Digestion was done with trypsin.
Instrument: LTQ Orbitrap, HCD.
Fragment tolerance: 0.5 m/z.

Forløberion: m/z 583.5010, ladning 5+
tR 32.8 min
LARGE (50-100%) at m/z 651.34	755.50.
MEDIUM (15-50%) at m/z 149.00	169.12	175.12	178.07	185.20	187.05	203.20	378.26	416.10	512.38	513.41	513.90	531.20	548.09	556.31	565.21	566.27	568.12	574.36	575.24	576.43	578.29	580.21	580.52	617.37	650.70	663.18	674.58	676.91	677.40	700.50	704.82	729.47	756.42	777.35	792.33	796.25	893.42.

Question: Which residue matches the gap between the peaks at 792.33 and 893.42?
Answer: Gap of 101.09 observed, consistent with residue mass 101.05 for threonine (T).

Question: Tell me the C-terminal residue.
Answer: Arginine [R].

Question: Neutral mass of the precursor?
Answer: Subtract 1.00728 from the m/z and multiply the result by 5: 2912.469 Da.

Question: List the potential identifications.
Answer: VYREDETATEETHPVSWKPEIIKR (0.99)

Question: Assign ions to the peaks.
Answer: 175.12 -> y(1); 378.26 -> y(6)^2+; 416.10 -> y(3); 512.38 -> y(4)-17; 531.20 -> b(4)-17 or y(13)^3+; 574.36 -> y(14)^3+; 580.21 -> prec-18^5+; 617.37 -> y(15)^3+; 650.70 -> y(16)^3+; 663.18 -> b(5); 674.58 -> y(17)^3+; 676.91 -> y(11)^2+; 755.50 -> y(6); 756.42 -> y(6) 13C; 792.33 -> b(6); 796.25 -> y(13)^2+; 893.42 -> b(7)

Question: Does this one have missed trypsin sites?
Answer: The enzyme failed to cut after R3 and K23, giving a count of 2.

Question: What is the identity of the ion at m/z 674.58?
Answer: The ion at m/z 674.58 is y(17)^3+, corresponding to the last 17 residues (ATEETHPVSWKPEIIKR), charge 3+.